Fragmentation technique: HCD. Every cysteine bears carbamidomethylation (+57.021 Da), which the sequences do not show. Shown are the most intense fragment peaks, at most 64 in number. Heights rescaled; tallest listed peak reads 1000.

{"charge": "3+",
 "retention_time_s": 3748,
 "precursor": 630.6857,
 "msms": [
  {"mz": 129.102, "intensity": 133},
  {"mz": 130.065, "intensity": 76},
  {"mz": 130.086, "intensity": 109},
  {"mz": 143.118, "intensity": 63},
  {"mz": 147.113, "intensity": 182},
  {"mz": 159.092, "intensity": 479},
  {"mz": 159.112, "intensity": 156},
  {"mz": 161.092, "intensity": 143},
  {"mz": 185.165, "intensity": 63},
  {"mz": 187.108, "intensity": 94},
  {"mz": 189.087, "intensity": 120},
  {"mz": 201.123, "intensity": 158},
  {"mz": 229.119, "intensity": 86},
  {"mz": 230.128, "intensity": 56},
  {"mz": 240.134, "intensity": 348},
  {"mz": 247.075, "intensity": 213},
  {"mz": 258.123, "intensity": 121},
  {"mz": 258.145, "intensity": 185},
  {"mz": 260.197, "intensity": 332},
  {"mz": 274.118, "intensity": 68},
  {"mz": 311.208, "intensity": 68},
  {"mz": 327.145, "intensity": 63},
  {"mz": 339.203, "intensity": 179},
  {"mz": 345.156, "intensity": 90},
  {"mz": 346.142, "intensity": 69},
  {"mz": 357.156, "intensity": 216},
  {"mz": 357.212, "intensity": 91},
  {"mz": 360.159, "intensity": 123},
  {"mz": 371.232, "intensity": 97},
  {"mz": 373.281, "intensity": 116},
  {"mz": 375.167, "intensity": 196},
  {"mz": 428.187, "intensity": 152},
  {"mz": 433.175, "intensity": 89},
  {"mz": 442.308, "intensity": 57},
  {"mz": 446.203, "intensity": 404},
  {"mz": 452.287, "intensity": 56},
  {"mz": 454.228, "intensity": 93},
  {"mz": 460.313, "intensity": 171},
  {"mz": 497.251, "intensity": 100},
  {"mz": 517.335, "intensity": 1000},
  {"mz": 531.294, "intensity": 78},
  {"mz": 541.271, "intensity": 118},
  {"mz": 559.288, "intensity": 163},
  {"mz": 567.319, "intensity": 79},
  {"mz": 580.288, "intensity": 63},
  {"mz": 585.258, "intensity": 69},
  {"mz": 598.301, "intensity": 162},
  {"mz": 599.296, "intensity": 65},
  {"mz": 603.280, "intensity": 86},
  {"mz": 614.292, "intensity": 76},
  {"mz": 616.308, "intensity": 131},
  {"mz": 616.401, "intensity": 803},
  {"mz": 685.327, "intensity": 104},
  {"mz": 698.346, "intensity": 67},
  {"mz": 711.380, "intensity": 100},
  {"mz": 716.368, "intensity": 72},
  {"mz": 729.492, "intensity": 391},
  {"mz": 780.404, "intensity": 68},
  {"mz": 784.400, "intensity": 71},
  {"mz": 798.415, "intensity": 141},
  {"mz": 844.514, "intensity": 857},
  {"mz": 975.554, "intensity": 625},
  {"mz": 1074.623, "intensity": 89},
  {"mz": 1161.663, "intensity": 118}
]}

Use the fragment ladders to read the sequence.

The neutral mass of the precursor (m/z 630.6857, 3+) is 1889.035 Da.

Reading the y ions from the C-terminus, with water plus a proton (19.018) as the start:
y1 147.113: +128.095 = K
y2 260.197: +113.084 = L/I
y3 373.281: +113.084 = L/I
y4 460.313: +87.032 = S
y5 517.335: +57.022 = G
y6 616.401: +99.066 = V
y7 729.492: +113.091 = L/I
y8 844.514: +115.022 = D
y9 975.554: +131.040 = M
y10 1074.623: +99.069 = V
y11 1161.663: +87.040 = S
Step from the final y ion to the whole peptide (MH+): 728.38 = a gap of unknown composition

Here is the b series, read from the N-terminus and starting from a proton (1.007):
b2 189.087: +188.080 = a gap that could be G + M, or S + T
b3 375.167: +186.080 = W
b4 446.203: +71.036 = A
b5 559.288: +113.085 = L/I
b6 616.308: +57.020 = G

The complement of y 1161.663 lies 113.08 from b 616.308: L/I

What the steps support is <gap 188.080>WALGLSVMDLVGSLLK; they leave the rest open. I and L are not distinguished.

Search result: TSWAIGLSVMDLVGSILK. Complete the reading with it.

TS accounts for the 188.080 gap (calc. 188.080).
Total: 1889.033 Da calculated, 1889.035 Da from the precursor.

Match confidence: secure, 99%
Fragment annotation: y5 (517.335); y8 (844.514); y6 (616.401); y9 (975.554); imm. W (159.092); b4 (446.203); y7 (729.492); int(GLS-H2O) (240.134); y2 (260.197); b3-H2O (357.156); int(MD) (247.075); b3 (375.167); int(GLS) (258.145); y1 (147.113); y4 (460.313); b5 (559.288); b6-H2O (598.301); int(LS) (201.123); int(SV-CO) (159.112); a2 (161.092); b8-H2O (798.415); y1-H2O (129.102); b6 (616.308); int(MDL) (360.159); int(WA) (258.123); b2 (189.087); y11 (1161.663); y3 (373.281); y1-NH3 (130.086); b7-H2O (711.380); int(IGLS) (371.232); int(SV) (187.108); int(GLSV) (357.212); int(SWA) (345.156); int(SVMD) (433.175); y10 (1074.623); int(DL) (229.119); a5 (531.294); int(VMD) (346.142); int(SW) (274.118); int(SWA-H2O) (327.145); int(WA-CO) (230.128)